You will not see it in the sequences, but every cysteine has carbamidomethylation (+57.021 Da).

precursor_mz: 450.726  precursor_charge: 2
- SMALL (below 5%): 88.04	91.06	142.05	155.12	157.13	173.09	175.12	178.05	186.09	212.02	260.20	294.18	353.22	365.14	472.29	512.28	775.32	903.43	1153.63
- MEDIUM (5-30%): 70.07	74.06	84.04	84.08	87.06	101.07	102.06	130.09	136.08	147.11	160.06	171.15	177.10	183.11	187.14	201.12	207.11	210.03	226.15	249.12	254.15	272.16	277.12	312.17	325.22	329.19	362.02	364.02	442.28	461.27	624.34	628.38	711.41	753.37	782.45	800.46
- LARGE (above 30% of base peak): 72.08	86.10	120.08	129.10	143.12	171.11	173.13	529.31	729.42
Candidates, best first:
- FEYSNLK (very likely)
PTMs: none; Molecular formula: C42H61N9O13; Theoretical neutral mass: 899.4389 Da; Matched intensity: 30%; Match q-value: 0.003; Source protein: Glycoside hydrolase family 3 (BKM63_11315, A0A1J7BU29); Species: Flavobacterium johnsoniae; Measured neutral mass: 899.437 Da; Stretches of unproven order: S4-N5
Explained peaks: 147.11 = y_1, 260.20 = y_2, 461.27 = y_4, 624.34 = y_5, 753.37 = y_6, 277.12 = b_2, 129.10 = y_1-H2O, 130.09 = y_1-NH3, 249.12 = a_2, 365.14 = int. YSN, 84.04 = imm E-H2O, 84.08 = imm K-NH3, 86.10 = imm L/I, 87.06 = imm N, 102.06 = imm E, 120.08 = imm F, 136.08 = imm Y

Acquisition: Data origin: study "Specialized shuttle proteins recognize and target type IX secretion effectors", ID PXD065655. The sample was sourced from Flavobacterium johnsoniae. Experimental condition: strain: CJ1827 (streptomycin-resistant derivative of ATCC 17061); material: cell lysate; medium: Casitone Yeast Extract (CYE); extract: anti-GFP co-immunoprecipitation after DSSO cross-linking. Cleaved with trypsin. The instrument in this experiment was Q Exactive Plus. Fragment m/z values are singly charged equivalents where a charge could be assigned, and as recorded otherwise.